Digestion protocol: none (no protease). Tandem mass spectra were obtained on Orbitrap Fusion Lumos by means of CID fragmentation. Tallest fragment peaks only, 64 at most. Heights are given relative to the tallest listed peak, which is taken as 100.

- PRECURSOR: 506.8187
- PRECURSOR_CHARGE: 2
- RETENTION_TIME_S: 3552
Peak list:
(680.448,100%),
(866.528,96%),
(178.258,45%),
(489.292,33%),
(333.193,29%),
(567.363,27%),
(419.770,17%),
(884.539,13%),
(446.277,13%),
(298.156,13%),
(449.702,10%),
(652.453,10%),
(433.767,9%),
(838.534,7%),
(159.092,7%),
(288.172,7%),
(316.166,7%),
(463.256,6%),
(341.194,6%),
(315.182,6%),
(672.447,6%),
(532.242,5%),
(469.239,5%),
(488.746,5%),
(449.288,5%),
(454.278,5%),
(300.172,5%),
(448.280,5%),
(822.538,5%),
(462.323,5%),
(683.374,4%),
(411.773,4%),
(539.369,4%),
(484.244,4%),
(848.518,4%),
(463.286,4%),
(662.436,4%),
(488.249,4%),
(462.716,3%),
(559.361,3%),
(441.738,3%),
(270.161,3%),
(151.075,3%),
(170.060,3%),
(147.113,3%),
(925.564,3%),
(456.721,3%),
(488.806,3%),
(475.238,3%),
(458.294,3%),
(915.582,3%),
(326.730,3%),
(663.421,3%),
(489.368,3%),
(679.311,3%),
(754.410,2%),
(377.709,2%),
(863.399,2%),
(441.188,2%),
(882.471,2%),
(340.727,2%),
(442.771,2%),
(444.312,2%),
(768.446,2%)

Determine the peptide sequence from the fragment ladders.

The precursor ion at m/z 506.8187 carries charge 2+, so its neutral mass is 1011.623 Da.

y ladder (C-terminus first), start = water + proton (19.018):
y1 147.113: +128.095 = K
y2 333.193: +186.080 = W
y3 446.277: +113.084 = L/I
y4 559.361: +113.084 = L/I
y5 672.447: +113.086 = L/I
y7 915.582: +243.135 = a gap that may be D + K, or R + S (this step gives no order)
Intact peptide (MH+) less the final y ion: 97.05 = P

b ions read from the N-terminal end; the starting point is a proton (1.007):
b 341.194: +340.187 = an unassigned stretch
b 454.278: +113.084 = L/I
b 567.363: +113.085 = L/I
b 680.448: +113.085 = L/I
b 866.528: +186.080 = W
From the final b ion to the full peptide (MH+, water subtracted): 128.09 = K

Partial sequence: P(243.135 Da)LLLWK. Each L may be isoleucine.

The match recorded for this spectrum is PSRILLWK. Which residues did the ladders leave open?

The gap of 243.135 is SR, calculated 243.133.
Calculated mass 1011.623 Da; observed 1011.623 Da.

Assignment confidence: 99%
Assignments: y1 at 147.113; y2 at 333.193; y3 at 446.277; y4 at 559.361; y5 at 672.447; y7 at 915.582; y7^2 at 458.294; b3 at 341.194; b4 at 454.278; b5 at 567.363; b6 at 680.448; b6^2 at 340.727; b7 at 866.528; b7^2 at 433.767; y2-H2O at 315.182; y2-NH3 at 316.166; y7-H2O^2 at 449.288; b6-H2O at 662.436; b6-NH3 at 663.421; b7-H2O at 848.518; a5 at 539.369; a6 at 652.453; a7 at 838.534; int. LW at 300.172; imm. W at 159.092